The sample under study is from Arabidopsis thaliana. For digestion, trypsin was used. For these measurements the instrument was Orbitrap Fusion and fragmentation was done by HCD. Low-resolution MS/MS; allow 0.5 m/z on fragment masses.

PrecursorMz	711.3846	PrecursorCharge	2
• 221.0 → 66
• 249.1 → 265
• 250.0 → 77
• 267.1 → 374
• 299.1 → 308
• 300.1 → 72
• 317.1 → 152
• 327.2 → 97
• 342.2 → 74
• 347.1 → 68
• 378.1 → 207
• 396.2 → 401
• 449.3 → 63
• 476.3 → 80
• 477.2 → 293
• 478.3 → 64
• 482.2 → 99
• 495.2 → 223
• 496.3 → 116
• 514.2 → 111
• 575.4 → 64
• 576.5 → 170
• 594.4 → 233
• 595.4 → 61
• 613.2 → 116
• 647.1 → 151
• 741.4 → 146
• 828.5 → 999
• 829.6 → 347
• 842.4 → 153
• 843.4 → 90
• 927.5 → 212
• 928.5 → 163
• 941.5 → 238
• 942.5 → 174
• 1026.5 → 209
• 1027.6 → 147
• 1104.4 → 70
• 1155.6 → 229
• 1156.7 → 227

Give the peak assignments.
347.1,y3 +SLK
476.3,y4 +E
575.4,y5 +V
828.5,y8 +PGV
927.5,y9 +V
1026.5,y10 +V
1155.6,y11 +E
647.1,y12^2+ +H
267.1,b2 +EH
396.2,b3 +E
495.2,b4 +V
594.4,b5 +V
249.1,b2-18
378.1,b3-18
477.2,b4-18
478.3,b4-18 iso1
595.4,b5 iso1
829.6,y8 iso1
1027.6,y10 iso1

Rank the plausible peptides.
EHEVVPGVVESLK, confident, 99%